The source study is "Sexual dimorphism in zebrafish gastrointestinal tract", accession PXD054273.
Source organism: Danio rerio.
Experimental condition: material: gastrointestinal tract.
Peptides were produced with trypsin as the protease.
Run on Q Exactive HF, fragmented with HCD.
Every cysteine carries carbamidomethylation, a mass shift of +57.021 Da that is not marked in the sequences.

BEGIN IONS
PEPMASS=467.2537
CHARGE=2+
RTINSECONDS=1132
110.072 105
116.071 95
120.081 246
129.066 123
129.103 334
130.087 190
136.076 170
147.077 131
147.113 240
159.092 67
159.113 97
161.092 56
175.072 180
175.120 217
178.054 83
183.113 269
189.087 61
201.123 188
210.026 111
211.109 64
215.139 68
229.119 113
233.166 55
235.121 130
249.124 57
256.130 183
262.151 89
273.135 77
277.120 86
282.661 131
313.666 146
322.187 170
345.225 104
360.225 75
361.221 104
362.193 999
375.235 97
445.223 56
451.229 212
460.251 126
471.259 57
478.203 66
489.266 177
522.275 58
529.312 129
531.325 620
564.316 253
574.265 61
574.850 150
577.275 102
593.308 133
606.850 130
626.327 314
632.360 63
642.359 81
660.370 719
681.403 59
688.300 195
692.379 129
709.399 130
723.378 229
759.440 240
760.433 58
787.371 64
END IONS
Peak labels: 147.077: a2, 175.072: b2, 175.120: y1, 256.130: b3-18, 262.151: y2, 361.221: y3, 531.325: y5, 642.359: y6-18, 660.370: y6, 759.440: y7
Peptide: SSVEGLVSR
How sure: near certain
Close rivals: none
PTMs: none
Molecular formula: C38H68N12O15
Theoretical neutral mass: 932.4927 Da
Precursor mass error: +0.1 ppm
Explained intensity: 25%
Taxon: Danio rerio
Order not fixed by the main ion series: G5-L6